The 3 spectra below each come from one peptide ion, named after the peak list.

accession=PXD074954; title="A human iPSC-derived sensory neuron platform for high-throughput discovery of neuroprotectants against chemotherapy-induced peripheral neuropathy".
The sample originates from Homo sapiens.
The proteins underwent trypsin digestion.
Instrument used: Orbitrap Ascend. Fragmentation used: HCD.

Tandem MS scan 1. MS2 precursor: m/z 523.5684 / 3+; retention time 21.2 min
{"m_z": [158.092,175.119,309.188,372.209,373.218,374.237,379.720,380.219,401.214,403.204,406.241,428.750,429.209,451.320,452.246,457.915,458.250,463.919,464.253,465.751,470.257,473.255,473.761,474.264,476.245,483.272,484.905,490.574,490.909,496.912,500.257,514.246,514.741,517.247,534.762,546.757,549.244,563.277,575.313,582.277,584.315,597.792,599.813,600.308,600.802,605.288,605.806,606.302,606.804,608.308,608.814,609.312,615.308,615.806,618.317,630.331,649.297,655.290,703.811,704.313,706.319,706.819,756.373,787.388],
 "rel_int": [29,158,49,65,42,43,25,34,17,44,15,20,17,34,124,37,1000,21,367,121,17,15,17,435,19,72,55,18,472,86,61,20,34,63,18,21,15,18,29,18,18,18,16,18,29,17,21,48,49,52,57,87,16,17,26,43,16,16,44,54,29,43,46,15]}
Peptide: (tmtpro)-S(ph)SRGS(ph)LNGGNR, 0.90 / (tmtpro)-SS(ph)RGS(ph)LNGGNR, 0.05
Same sequence; the site is what is uncertain.
Marked peaks for the first candidate: 158.092 y(1)-NH3; 175.119 y(1); 309.188 b(3)-H3PO4(2+); 403.204 y(4); 490.909 parent-H3PO4(3+); 500.257 y(10)-H3PO4(2+); 517.247 y(5); 534.762 b(7)-H3PO4(2+); 549.244 y(10)(2+); 563.277 b(8)-H3PO4(2+); 630.331 y(6); 756.373 y(8)-H3PO4

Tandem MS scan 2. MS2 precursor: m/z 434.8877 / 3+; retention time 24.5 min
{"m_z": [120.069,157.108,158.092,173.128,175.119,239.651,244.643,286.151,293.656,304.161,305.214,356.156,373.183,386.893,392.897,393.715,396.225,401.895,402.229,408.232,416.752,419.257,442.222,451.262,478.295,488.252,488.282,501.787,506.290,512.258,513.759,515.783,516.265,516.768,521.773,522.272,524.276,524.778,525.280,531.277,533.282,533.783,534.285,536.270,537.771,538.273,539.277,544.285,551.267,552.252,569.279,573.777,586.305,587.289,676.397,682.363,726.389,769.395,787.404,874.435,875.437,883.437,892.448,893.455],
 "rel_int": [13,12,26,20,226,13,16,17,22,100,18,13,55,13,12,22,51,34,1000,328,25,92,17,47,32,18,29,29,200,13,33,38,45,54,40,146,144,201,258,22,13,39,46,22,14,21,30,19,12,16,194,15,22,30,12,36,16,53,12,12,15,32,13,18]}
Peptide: (tmtpro)-NSLGRS(ph)ER, 0.99
Marked peaks: 157.108 y(1)-H2O; 158.092 y(1)-NH3; 175.119 y(1); 286.151 y(2)-H2O; 293.656 y(5)-H3PO4(2+); 304.161 y(2); 305.214 intact tag; 373.183 y(3)-H3PO4; 393.715 y(7)-H3PO4(2+); 402.229 parent-H3PO4(3+); 416.752 b(5)(2+); 419.257 b(1); 451.262 b(6)-H3PO4(2+); 478.295 a(2); 488.282 b(2)-H2O; 506.290 b(2); 515.783 b(7)-H3PO4(2+); 586.305 y(5)-H3PO4; 676.397 b(4)

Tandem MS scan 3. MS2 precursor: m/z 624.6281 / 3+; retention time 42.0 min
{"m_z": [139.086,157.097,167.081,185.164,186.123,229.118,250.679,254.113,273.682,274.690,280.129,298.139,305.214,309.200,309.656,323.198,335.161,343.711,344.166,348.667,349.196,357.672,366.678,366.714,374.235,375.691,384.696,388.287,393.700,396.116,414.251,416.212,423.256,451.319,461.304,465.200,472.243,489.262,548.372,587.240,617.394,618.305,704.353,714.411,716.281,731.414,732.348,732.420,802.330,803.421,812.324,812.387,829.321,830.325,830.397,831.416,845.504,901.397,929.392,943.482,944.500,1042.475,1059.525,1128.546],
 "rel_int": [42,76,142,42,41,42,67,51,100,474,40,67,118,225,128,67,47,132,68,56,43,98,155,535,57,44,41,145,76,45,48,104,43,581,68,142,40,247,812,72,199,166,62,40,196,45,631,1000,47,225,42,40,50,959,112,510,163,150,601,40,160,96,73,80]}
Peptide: (tmtpro)-S(ph)DENVLDS(ph)PK(tmtpro), 0.99
Marked peaks: 229.118 int. LD; 274.690 y(2)(2+); 305.214 intact tag; 309.200 y(3)-H3PO4(2+); 366.714 y(4)-H3PO4(2+); 396.116 int. LDS(ph); 423.256 y(5)-H3PO4(2+); 451.319 y(1); 472.243 y(5)(2+); 489.262 b(2)-H3PO4; 548.372 y(2); 587.240 b(2); 617.394 y(3)-H3PO4; 618.305 b(3)-H3PO4; 716.281 b(3); 732.348 b(4)-H3PO4; 732.420 y(4)-H3PO4; 802.330 a(4); 812.387 y(4)-H2O; 830.325 b(4); 830.397 y(4); 831.416 b(5)-H3PO4; 845.504 y(5)-H3PO4; 901.397 a(5); 929.392 b(5); 943.482 y(5); 944.500 b(6)-H3PO4; 1042.475 b(6); 1059.525 b(7)-H3PO4